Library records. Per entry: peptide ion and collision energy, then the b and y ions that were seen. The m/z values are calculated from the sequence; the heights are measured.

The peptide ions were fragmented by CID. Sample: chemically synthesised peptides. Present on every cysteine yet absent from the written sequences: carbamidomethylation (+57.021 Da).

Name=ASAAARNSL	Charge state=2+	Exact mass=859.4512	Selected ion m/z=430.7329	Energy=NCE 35
132.102 / 9% y1
159.076 / 21% b2
219.134 / 8% y2
230.114 / 18% b3
245.143 / 3% y4 2+
301.151 / 40% b4
316.180 / 5% y6 2+
321.670 / 1% b7 2+
333.177 / 12% y3
351.698 / 85% y7 2+
365.186 / 58% b8 2+
372.188 / 13% b5
395.214 / 26% y8 2+
489.278 / 30% y4
528.289 / 19% b6
560.315 / 100% y5
631.352 / 61% y6
642.332 / 16% b7
702.389 / 57% y7
729.364 / 28% b8
789.421 / 1% y8

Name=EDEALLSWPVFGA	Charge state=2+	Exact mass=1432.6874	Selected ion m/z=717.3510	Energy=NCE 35
245.077 / 11% b2
294.145 / 22% y3
374.119 / 10% b3
445.157 / 4% b4
490.266 / 35% y5
558.241 / 30% b5
671.325 / 100% b6
676.345 / 36% y6
758.357 / 9% b7
763.377 / 8% y7
876.461 / 27% y8
944.436 / 17% b8
989.545 / 8% y9
1041.489 / 18% b9
1060.583 / 5% y10
1140.557 / 34% b10
1189.625 / 5% y11
1287.626 / 10% b11

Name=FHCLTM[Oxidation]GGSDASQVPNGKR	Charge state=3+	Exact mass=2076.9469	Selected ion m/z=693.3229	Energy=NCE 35
223.086 / 1% b3 2+
285.135 / 22% b2
286.169 / 3% y5 2+
303.214 / 9% y2
330.152 / 2% b5 2+
360.235 / 2% y3
432.181 / 7% b7 2+
443.249 / 5% y8 2+
445.165 / 8% b3
474.278 / 4% y4
504.207 / 5% b9 2+
536.281 / 72% y10 2+
558.249 / 20% b4
571.331 / 50% y5
579.797 / 14% y11 2+
597.239 / 8% b11 2+
608.307 / 15% y12 2+
636.818 / 26% y13 2+
640.755 / 52% b12 2+
659.297 / 30% b5
670.399 / 37% y6
704.785 / 6% b13 2+
710.336 / 6% y14 2+
754.319 / 15% b14 2+
798.458 / 12% y7
817.402 / 35% y16 2+
859.867 / 3% b16 2+
863.354 / 13% b7
885.490 / 14% y8
897.417 / 100% y17 2+
920.375 / 7% b8
956.527 / 11% y9
965.947 / 12% y18 2+
1007.407 / 1% b9
1071.554 / 4% y10
1122.434 / 7% b10
1158.586 / 3% y11
1193.471 / 3% b11
1215.608 / 1% y12
1272.629 / 1% y13
1280.503 / 2% b12
1507.630 / 1% b14
1520.712 / 1% y15

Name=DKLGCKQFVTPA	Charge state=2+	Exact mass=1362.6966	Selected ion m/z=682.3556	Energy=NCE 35
244.129 / 3% b2
288.155 / 19% y3
351.684 / 1% b6 2+
357.213 / 4% b3
387.224 / 1% y4
414.235 / 2% b4
489.247 / 1% b8 2+
504.253 / 1% y9 2+
534.292 / 2% y5
538.781 / 4% b9 2+
560.795 / 1% y10 2+
574.265 / 6% b5
589.305 / 45% b10 2+
624.842 / 19% y11 2+
637.832 / 8% b11 2+
662.351 / 1% y6
702.360 / 5% b6
790.446 / 4% y7
830.419 / 3% b7
950.476 / 2% y8
977.487 / 6% b8
1007.498 / 12% y9
1076.556 / 50% b9
1120.582 / 10% y10
1177.603 / 100% b10

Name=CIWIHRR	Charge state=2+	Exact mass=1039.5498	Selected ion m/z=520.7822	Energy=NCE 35
175.119 / 78% y1
274.122 / 46% b2
291.185 / 9% y4 2+
331.220 / 19% y2
384.225 / 41% y5 2+
433.726 / 31% b6 2+
440.767 / 31% y6 2+
460.201 / 84% b3
468.279 / 48% y3
573.285 / 18% b4
581.363 / 21% y4
710.344 / 31% b5
767.442 / 28% y5
866.445 / 100% b6

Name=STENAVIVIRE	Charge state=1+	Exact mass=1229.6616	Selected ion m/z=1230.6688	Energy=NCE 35
417.246 / 2% y3
432.173 / 1% b4
503.210 / 6% b5
516.314 / 5% y4
602.278 / 6% b6
629.398 / 5% y5
715.362 / 9% b7
728.466 / 6% y6
799.504 / 11% y7
814.430 / 12% b8
913.547 / 100% y8
927.515 / 28% b9
1042.589 / 9% y9
1083.616 / 72% b10
1143.637 / 3% y10